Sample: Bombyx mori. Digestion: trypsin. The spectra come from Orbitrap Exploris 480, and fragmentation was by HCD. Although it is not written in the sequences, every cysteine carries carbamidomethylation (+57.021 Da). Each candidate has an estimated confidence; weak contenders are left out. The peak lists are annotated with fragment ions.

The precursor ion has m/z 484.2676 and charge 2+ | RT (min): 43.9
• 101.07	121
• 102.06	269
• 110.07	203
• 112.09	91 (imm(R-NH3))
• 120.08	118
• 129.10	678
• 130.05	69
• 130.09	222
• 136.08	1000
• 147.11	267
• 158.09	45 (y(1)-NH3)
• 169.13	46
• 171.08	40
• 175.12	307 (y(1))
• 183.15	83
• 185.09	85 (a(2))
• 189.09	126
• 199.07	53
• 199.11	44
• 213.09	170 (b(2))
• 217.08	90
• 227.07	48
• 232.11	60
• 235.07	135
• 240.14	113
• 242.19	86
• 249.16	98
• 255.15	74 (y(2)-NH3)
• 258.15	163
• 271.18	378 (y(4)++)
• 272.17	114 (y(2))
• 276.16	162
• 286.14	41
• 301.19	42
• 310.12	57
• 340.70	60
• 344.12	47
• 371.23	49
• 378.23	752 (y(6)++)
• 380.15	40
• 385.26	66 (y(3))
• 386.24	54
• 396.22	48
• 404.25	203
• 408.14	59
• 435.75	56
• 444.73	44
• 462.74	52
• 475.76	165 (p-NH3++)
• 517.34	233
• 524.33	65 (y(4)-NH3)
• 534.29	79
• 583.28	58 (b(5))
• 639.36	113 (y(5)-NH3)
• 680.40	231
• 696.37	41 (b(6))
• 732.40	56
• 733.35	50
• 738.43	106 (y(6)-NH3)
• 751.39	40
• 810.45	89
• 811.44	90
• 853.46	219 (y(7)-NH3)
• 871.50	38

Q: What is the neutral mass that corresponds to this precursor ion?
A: 966.521 Da, calculated as (m/z − 1.00728) × 2.

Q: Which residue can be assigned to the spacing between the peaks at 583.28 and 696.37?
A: A residue mass of 113.08, that of leucine or isoleucine (L/I), matches the observed gap of 113.09.

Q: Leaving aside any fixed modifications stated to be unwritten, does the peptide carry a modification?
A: Negative.

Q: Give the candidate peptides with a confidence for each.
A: PDVDRLPR [highly likely, 90%]